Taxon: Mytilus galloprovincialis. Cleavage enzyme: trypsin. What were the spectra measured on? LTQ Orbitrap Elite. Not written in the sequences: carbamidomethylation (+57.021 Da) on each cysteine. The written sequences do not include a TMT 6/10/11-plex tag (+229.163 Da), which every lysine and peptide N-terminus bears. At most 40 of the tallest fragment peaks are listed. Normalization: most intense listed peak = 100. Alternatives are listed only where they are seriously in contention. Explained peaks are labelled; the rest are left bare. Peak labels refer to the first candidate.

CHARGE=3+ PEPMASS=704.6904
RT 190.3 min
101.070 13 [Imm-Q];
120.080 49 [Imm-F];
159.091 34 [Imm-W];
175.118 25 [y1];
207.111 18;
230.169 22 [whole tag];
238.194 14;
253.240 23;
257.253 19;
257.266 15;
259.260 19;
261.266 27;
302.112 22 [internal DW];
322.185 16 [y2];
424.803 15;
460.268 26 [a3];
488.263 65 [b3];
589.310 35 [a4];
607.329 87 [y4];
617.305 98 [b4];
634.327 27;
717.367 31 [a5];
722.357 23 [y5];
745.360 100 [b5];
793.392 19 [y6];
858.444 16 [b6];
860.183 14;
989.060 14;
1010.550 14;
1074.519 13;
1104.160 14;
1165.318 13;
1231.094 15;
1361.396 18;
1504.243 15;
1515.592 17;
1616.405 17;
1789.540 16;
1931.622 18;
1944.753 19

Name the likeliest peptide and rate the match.
SGNEQLSFNLADWVFR
How sure: 99%